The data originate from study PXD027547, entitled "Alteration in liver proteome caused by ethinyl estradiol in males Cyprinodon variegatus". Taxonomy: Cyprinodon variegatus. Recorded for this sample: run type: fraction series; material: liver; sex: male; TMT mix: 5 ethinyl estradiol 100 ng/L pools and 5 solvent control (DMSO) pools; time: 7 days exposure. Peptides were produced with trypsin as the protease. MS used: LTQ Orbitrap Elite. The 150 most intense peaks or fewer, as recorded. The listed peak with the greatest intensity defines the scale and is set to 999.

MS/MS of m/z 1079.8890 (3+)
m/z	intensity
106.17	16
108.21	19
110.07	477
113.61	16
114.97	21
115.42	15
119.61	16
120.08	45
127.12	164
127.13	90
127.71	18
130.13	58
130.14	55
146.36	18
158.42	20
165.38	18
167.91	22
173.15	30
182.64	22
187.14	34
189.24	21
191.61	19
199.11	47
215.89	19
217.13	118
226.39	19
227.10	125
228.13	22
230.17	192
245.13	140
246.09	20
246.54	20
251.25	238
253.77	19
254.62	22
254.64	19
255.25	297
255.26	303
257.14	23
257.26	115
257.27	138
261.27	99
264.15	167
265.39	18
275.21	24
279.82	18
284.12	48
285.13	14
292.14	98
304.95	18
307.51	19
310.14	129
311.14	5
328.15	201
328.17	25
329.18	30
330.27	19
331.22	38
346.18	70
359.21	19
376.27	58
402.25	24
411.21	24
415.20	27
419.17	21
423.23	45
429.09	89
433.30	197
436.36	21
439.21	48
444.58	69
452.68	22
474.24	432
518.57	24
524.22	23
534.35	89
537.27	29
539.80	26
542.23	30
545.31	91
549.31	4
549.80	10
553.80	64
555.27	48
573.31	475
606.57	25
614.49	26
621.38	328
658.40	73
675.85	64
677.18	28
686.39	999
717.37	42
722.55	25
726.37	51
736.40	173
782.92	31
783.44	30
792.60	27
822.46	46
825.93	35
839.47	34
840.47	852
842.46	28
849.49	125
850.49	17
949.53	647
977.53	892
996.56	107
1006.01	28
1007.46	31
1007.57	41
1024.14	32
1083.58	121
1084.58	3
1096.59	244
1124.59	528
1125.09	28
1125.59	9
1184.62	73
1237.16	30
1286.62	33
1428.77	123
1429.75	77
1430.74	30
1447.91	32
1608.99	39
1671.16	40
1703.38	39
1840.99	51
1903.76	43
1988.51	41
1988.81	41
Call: (tmt)-EDVLPGHFPETINMPFTSFLDSTGK(tmt)
Match confidence: high, 99%
Modifications: a TMT 6/10/11-plex tag on the N-terminus and a TMT 6/10/11-plex tag on K25 | Theoretical neutral mass: 3236.6469 Da | Precursor mass error: -0.5 ppm | Intensity explained: 73% | Backbone bonds with an ion: 21 of 24 | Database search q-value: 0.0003 | Measured neutral mass: 3236.645 Da | Order taken from the database: P9-E10, N13-M14, P15-F16
Peaks accounted for: 110.07 imm H | 120.08 imm F | 127.12 tag reporter | 127.13 tag reporter | 130.13 tag reporter | 130.14 tag reporter | 199.11 int PE-CO | 217.13 int FP-CO | 227.10 int PE | 228.13 int IN | 230.17 whole tag | 245.13 int FP | 246.09 int NM | 292.14 int PGH | 310.14 int PET-H2O | 311.14 int PET-H2O iso1 | 328.15 int PET | 328.17 int PFT-H2O | 329.18 int TIN | 331.22 a(1) | 346.18 int PFT | 359.21 b(1) | 376.27 y(1) | 433.30 y(2) | 439.21 int PGHF | 474.24 b(2) | 534.35 y(3) | 545.31 a(3) | 553.80 b(8)-H2O^2 | 555.27 int PETIN | 573.31 b(3) | 621.38 y(4) | 658.40 a(4) | 675.85 b(10)^2 | 686.39 b(4) | 717.37 b(11)-H2O^2 | 726.37 b(11)^2 | 736.40 y(5) | 782.92 b(12)^2 | 783.44 b(5) | 822.46 b(6)-H2O | 840.47 b(6) | 849.49 y(6) | 850.49 y(6) iso1 | 949.53 a(7) | 977.53 b(7) | 996.56 y(7) | 1083.58 y(8) | 1084.58 y(8) iso1 | 1096.59 a(8) | 1124.59 b(8) | 1125.59 b(8) iso1 | 1184.62 y(9) | 1428.77 y(11)